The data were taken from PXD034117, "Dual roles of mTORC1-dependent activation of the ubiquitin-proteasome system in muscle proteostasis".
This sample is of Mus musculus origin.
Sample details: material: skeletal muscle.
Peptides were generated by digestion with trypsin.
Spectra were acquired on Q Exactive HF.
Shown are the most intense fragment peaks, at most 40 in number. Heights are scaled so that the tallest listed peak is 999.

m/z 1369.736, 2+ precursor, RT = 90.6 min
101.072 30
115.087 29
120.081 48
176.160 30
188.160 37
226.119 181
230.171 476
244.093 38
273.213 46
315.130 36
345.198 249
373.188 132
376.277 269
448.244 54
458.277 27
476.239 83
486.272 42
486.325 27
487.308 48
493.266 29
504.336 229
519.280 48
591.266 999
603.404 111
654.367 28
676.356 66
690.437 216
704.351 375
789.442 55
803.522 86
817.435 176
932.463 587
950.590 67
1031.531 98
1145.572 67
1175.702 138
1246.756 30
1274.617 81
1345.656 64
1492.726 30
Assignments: 376.277 y_1+, 504.336 y_2+, 603.404 y_3+, 690.437 y_4+, 803.522 y_5+, 950.590 y_6+, 1175.702 y_8+, 345.198 b_1+, 476.239 b_2+, 591.266 b_3+, 704.351 b_4+, 817.435 b_5+, 932.463 b_6+, 1031.531 b_7+, 1145.572 b_8+, 1274.617 b_9+, 1345.656 b_10+, 1492.726 b_11+, 486.325 y_2-H2O+, 487.308 y_2-NH3+, 448.244 a_2+, 676.356 a_4+, 789.442 a_5+, 226.119 PQ internal, 244.093 NE internal, 315.130 NEA internal, 373.188 PQF internal, 486.272 PQFL internal, 101.072 imm(Q), 120.081 imm(F), 230.171 tag ion
Peptide: [TMT6plex]-DMDLIDVNEAFAPQFLSVQK[TMT6plex]
Conf.: 0.99
Theoretical neutral mass: 2737.4402 Da | Intensity explained: 94% | Cleavages seen: 18 of 19 | Protein match: 3-ketoacyl-CoA thiolase, mitochondrial (Acaa2, Q8BWT1) | Residues whose order the peaks leave open: P13-Q14